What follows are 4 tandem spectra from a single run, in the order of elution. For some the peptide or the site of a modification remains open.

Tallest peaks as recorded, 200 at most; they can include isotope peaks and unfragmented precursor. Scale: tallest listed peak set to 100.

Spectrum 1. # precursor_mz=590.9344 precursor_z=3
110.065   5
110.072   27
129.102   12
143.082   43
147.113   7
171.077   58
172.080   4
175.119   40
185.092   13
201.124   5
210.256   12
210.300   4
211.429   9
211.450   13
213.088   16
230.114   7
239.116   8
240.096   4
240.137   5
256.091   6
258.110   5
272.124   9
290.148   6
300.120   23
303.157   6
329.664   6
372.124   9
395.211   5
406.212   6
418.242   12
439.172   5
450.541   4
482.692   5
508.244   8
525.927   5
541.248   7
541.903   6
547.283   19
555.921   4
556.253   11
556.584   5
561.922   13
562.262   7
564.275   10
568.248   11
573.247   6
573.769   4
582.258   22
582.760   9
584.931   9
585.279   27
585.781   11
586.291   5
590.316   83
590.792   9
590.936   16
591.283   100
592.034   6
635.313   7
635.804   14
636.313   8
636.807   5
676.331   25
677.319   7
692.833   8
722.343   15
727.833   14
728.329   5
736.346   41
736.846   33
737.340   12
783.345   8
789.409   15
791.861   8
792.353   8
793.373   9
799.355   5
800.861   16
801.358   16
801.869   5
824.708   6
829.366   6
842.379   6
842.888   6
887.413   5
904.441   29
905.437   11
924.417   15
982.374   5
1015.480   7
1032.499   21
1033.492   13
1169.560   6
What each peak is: {"110.072": "imm H", "143.082": "a2", "171.077": "b2", "172.080": "b2 iso1", "175.119": "y1", "239.116": "internal TH", "272.124": "a3", "290.148": "y2", "300.120": "b3", "329.664": "y5-H2O++", "395.211": "y6++", "418.242": "y3", "482.692": "b9-H2O++", "508.244": "y8-NH3++", "547.283": "y4", "584.931": "parent-H2O+++", "585.279": "y9++", "585.781": "y9++ iso1", "590.936": "parent+++", "635.804": "y10++", "676.331": "y5", "692.833": "y11++", "727.833": "y12-NH3++", "728.329": "y12-NH3++ iso1", "736.346": "y12++", "736.846": "y12++ iso1", "789.409": "y6", "791.861": "y13-H2O++", "792.353": "y13-NH3++", "800.861": "y13++", "801.358": "y13++ iso1", "829.366": "y14++", "887.413": "y7-NH3", "904.441": "y7", "905.437": "y7 iso1", "982.374": "b9", "1015.480": "y8-NH3", "1032.499": "y8", "1169.560": "y9"}
Sequences that fit:
  (+26)-SGESNTHQDIEEKDR	80%
  other	20%

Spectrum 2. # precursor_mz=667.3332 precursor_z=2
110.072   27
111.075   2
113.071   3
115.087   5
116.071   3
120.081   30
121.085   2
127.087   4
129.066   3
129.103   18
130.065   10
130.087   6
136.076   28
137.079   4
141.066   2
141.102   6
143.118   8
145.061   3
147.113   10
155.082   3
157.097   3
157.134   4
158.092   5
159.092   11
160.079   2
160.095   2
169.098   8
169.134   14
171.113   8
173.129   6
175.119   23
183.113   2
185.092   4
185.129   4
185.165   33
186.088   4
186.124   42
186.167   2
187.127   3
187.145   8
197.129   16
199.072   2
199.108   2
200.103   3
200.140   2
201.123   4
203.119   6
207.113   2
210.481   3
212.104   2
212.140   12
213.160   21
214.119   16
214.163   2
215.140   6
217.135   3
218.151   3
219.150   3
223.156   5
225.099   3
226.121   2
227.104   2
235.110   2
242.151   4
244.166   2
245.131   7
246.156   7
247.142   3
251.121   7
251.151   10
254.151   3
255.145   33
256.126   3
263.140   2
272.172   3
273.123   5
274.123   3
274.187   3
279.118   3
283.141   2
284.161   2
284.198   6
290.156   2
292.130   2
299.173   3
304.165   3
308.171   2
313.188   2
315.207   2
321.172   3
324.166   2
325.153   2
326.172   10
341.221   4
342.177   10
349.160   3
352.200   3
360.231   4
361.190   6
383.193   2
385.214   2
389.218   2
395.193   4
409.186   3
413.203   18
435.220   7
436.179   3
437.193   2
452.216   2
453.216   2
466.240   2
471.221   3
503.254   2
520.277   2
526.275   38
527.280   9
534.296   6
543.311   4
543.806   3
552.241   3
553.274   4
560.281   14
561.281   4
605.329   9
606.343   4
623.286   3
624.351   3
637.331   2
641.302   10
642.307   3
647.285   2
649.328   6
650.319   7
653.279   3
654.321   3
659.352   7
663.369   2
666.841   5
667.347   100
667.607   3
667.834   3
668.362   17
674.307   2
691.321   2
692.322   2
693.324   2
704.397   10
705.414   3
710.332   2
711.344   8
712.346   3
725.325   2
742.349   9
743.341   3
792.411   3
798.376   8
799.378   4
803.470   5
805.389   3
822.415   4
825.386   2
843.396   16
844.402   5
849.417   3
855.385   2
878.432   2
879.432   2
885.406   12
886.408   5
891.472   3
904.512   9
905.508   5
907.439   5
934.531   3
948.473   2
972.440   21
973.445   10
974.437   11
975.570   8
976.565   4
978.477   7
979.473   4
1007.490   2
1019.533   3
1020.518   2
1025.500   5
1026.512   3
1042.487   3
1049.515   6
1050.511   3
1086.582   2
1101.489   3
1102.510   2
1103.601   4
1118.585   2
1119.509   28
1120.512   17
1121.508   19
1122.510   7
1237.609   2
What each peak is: {"110.072": "imm H", "111.075": "imm H iso1", "120.081": "imm F", "121.085": "imm F iso1", "158.092": "y1-NH3", "175.119": "y1", "185.165": "a2", "186.167": "a2 iso1", "213.160": "b2", "214.163": "b2 iso1", "273.123": "y2-NH3", "360.231": "b3", "389.218": "y3", "526.275": "y4", "527.280": "y4 iso1", "623.286": "y5-H2O", "641.302": "y5", "642.307": "y5 iso1", "725.325": "y6-NH3", "742.349": "y6", "825.386": "y7-H2O", "843.396": "y7", "844.402": "y7 iso1", "974.437": "y8", "1121.508": "y9", "1122.510": "y9 iso1"}
Sequences that fit:
  IVFMTTN(deam)HVDR	99%
Modified residues: deamidation on N7; Taxon: Homo sapiens; Order taken from the database: I1-V2, V9-D10

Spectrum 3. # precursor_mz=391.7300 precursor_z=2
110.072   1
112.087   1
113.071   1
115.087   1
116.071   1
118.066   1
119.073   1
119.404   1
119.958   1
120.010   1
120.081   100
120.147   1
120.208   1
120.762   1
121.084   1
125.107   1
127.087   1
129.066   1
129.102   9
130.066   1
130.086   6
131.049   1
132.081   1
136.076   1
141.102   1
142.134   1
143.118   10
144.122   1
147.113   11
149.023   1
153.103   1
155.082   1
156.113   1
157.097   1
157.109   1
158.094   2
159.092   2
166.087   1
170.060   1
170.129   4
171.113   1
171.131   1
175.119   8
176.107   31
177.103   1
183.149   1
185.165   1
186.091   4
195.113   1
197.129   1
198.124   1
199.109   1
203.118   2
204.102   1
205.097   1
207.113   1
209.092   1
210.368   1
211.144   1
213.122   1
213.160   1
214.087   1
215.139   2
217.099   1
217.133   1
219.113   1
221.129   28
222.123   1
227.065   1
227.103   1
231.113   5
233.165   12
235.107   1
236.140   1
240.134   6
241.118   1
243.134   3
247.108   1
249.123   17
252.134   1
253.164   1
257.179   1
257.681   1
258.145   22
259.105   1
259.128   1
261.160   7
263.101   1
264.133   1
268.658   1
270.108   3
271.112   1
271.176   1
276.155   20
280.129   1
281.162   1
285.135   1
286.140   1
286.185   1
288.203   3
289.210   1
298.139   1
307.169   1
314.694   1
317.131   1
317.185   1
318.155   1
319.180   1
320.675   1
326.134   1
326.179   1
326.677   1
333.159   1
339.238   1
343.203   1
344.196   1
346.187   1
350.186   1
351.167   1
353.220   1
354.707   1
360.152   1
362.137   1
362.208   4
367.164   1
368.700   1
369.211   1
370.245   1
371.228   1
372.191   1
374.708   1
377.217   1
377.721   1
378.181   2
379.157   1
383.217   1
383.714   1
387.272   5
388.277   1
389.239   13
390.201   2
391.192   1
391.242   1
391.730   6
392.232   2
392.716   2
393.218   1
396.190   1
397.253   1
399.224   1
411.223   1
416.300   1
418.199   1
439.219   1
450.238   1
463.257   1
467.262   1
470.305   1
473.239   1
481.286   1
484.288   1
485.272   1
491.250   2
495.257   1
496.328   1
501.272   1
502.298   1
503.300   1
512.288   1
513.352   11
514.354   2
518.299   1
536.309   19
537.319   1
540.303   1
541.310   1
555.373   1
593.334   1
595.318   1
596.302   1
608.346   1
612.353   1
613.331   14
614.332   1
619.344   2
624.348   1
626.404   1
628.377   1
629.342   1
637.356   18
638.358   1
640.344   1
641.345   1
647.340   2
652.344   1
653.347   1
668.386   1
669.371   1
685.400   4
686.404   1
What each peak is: nothing assigned
Sequences that fit: no peptide assigned

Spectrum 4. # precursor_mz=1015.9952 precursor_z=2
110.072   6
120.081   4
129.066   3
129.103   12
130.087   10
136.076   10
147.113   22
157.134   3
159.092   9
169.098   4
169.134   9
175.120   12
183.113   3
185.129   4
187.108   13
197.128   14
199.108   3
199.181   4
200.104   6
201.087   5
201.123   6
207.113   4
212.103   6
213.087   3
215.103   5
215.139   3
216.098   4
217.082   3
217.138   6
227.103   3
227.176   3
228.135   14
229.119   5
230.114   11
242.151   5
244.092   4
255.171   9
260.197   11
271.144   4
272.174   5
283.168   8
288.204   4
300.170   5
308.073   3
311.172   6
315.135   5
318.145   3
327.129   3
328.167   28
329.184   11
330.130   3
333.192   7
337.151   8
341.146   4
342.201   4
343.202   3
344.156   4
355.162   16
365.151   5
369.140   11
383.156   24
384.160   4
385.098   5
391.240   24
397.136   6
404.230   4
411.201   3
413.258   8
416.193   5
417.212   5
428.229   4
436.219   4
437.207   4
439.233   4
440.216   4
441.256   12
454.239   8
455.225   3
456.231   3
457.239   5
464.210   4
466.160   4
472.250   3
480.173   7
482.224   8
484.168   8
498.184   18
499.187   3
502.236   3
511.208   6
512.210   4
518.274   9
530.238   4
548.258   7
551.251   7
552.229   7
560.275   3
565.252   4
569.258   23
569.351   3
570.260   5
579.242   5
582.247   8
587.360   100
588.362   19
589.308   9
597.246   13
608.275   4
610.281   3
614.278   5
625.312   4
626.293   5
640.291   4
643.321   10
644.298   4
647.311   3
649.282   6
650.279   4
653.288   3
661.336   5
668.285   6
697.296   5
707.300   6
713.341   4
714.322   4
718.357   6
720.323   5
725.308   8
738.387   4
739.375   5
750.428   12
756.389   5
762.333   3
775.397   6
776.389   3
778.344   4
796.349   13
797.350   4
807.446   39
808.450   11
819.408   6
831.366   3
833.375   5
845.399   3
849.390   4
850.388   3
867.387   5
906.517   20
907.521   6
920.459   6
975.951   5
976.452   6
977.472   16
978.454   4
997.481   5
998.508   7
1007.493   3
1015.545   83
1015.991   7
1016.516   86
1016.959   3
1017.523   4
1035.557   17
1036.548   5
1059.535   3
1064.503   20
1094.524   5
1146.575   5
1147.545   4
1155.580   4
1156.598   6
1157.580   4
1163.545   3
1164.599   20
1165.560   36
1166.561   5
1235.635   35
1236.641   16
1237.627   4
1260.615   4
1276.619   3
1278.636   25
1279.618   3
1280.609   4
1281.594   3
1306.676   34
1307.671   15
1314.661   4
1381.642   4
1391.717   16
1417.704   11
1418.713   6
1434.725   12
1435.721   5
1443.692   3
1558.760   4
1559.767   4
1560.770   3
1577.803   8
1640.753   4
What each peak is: {"129.103": "y1-H2O", "130.087": "y1-NH3", "136.076": "imm Y", "147.113": "y1", "169.134": "internal PV-CO", "187.108": "a2", "197.128": "internal PV", "200.104": "internal QA", "201.087": "internal AE", "201.123": "internal EV-CO", "215.103": "b2", "229.119": "internal EV", "242.151": "internal LQ", "260.197": "y2", "318.145": "internal GYP", "328.167": "internal PVM", "330.130": "internal AEE", "369.140": "internal VD(-h2o)DG", "383.156": "internal D(-h2o)DGL", "384.160": "internal D(-h2o)DGL iso1", "391.240": "y3", "417.212": "internal VGYP", "441.256": "internal PVMI", "466.160": "b5-H2O", "484.168": "b5", "569.258": "a6", "570.260": "a6 iso1", "579.242": "b6-H2O", "587.360": "y5", "588.362": "y5 iso1", "597.246": "b6", "707.300": "b7-H2O", "725.308": "b7", "750.428": "y6", "778.344": "b8-H2O", "796.349": "b8", "797.350": "b8 iso1", "807.446": "y7", "808.450": "y7 iso1", "867.387": "b9", "906.517": "y8", "907.521": "y8 iso1", "1015.991": "parent++", "1035.557": "y9", "1164.599": "y10", "1235.635": "y11", "1236.641": "y11 iso1", "1306.676": "y12", "1307.671": "y12 iso1", "1417.704": "y13-NH3", "1418.713": "y13-NH3 iso1", "1434.725": "y13", "1435.721": "y13 iso1", "1640.753": "b16"}
Sequences that fit:
  DVD(-h2o)DGLQAAEEVGYPVMIK	40%
  DVDD(-h2o)GLQAAEEVGYPVMIK	40%
  other	20%
Same sequence; the site is what is uncertain.
Taxon: Homo sapiens

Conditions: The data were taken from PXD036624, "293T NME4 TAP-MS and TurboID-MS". The sample was sourced from Homo sapiens. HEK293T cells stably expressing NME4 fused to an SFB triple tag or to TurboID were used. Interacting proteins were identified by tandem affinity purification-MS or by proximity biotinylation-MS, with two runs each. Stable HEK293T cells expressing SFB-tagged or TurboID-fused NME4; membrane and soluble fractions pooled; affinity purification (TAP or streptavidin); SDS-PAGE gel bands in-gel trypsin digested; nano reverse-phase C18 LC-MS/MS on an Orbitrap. Experimental condition: strain: HEK293T; material: cells; treatment: bait: NME4. The digesting enzyme was trypsin. For these measurements the instrument was Q Exactive HF and fragmentation was done by HCD.